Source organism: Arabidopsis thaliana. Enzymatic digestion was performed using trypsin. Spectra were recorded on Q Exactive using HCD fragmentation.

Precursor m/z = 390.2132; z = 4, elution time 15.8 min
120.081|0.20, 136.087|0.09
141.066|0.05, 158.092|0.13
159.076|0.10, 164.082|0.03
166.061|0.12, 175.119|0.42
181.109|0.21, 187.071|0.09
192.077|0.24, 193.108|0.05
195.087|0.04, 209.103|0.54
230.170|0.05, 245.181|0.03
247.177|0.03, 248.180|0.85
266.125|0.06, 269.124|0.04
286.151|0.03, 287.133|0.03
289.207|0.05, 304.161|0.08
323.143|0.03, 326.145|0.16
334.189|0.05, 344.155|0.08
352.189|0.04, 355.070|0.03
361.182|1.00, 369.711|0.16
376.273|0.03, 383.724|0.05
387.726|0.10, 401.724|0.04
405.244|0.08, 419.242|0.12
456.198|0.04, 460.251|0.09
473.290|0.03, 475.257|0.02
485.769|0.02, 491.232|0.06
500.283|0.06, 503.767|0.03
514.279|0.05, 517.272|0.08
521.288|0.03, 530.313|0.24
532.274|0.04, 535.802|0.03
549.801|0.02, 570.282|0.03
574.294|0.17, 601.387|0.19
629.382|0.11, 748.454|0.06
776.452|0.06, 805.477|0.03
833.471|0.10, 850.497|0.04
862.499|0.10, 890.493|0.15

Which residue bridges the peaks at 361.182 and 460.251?
Gap of 99.069 observed, consistent with residue mass 99.068 for valine (V).

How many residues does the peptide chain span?
The peptide has 14 residues.

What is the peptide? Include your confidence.
(tmt)-AHGGVSVFGGVGER - 0.99

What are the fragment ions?
120.081 is Imm-F, 158.092 is y1-NH3, 175.119 is y1, 230.170 is cleaved tag, 286.151 is y2-H2O, 287.133 is y2-NH3, 304.161 is y2, 344.155 is y3-NH3, 361.182 is y3, 369.711 is b6^2+, 419.242 is b7^2+, 460.251 is y4, 503.767 is y10^2+, 517.272 is y5, 521.288 is b9^2+, 532.274 is y11^2+, 549.801 is b10^2+, 574.294 is y6

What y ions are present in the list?
y1, y2, y3, y4, y5, y6, y10 and y11.

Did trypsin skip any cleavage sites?
The peptide contains none.

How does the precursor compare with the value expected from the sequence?
The calculated m/z is 390.2138, so the error is -1.6 ppm.

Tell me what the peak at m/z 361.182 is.
mz=361.182; ion=y3; description=the last 3 residues (GER), charge 1+